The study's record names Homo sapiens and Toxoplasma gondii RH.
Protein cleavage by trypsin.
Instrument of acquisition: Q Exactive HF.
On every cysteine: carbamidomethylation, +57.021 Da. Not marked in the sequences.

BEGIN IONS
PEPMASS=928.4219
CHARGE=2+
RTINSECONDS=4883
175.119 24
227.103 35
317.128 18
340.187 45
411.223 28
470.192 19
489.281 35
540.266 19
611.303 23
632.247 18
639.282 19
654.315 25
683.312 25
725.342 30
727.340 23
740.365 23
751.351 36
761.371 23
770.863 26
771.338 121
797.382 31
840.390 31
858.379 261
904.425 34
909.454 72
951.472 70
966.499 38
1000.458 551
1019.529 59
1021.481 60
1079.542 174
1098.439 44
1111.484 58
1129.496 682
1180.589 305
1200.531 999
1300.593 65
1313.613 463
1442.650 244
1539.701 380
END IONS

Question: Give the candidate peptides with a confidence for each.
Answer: AMNPELAEAASSCSVYR [0.99]

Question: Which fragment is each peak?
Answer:
175.119  y1
771.338  y6
858.379  y7
1000.458  y9
1129.496  y10
1200.531  y11
1313.613  y12
1442.650  y13
1539.701  y14
317.128  b3
727.340  b7
1111.484  y10-H2O
639.282  b6-NH3
227.103  internal PE
340.187  internal PEL
411.223  internal PELA
540.266  internal PELAE
611.303  internal PELAEA

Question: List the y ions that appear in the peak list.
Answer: y1, y6, y7, y9, y10, y11, y12, y13 and y14.

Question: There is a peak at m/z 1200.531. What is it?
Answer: m/z 1200.531 is labelled y11, which refers to the last 11 residues (AEAASSCSVYR), charge 1+.

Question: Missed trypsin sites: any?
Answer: Count: 0.